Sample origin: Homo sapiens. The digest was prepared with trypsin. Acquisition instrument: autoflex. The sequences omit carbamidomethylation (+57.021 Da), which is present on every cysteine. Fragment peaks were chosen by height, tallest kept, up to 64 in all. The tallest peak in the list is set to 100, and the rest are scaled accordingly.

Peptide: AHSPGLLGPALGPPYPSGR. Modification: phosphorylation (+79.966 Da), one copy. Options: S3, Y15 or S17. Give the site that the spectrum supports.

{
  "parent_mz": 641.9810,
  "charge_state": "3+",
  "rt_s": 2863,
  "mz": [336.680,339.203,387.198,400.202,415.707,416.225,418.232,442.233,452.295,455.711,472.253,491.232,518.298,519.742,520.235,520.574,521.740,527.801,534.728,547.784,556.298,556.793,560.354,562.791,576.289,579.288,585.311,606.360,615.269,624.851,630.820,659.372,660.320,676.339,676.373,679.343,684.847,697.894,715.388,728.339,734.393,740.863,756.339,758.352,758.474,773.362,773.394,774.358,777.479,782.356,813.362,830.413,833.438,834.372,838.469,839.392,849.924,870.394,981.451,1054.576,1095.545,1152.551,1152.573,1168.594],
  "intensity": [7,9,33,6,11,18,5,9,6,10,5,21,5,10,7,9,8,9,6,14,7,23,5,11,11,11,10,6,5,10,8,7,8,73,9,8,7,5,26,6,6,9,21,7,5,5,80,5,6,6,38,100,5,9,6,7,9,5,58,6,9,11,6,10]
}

When tested against y6+ at 676.339, y7+ at 773.394 and y8+ at 830.413, the placement at S3 holds and the placement at Y15 does not. S3 accounts for y6+ at 676.339, y7+ at 773.394 and y8+ at 830.413, which S17 cannot do. S3 is the modified position, so the peptide reads AHS[+79.9663]PGLLGPALGPPYPSGR.

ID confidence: 0.99
Explained peaks: 339.203 [internal LGPA], 387.198 [y7++], 415.707 [y8++], 416.225 [y4+], 455.711 [b9++], 472.253 [y9++], 491.232 [b10++], 556.298 [y11++], 576.289 [b12++], 579.288 [y5+], 676.339 [y6+], 697.894 [y14++], 715.388 [b8-H3PO4+], 756.339 [b7+], 773.394 [y7+], 813.362 [b8+], 830.413 [y8+], 849.924 [y17-NH3++], 981.451 [b10+], 1168.594 [y12+]